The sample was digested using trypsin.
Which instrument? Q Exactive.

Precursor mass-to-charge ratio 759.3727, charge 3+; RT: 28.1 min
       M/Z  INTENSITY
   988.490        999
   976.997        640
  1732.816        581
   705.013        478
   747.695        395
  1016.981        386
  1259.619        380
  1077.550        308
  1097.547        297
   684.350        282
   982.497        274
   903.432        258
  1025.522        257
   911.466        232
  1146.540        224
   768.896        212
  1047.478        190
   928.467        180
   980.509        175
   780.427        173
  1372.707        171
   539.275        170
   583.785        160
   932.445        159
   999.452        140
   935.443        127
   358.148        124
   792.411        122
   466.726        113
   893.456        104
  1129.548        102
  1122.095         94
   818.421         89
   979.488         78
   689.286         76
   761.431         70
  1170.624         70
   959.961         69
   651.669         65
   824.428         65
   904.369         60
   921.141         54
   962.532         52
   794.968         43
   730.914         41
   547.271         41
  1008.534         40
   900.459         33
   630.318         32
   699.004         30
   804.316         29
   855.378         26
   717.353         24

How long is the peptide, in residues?
20 residues in total.

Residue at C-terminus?
K, that is, lysine.

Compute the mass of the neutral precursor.
Applying (m/z − 1.00728) × 3 yields 2275.096 Da.

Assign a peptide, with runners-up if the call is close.
YHGLGNDFILVDNRDSSEPK (99%)

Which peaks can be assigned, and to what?
358.148 b_3, 466.726 y_8++, 547.271 y_5, 630.318 y_11++, 705.013 y_19+++, 903.432 y_16++, 932.445 y_8, 959.961 y_17++, 979.488 y_18-H2O++, 988.490 y_18++, 999.452 b_9-H2O, 1016.981 b_18++, 1047.478 y_9, 1146.540 y_10, 1259.619 y_11, 1372.707 y_12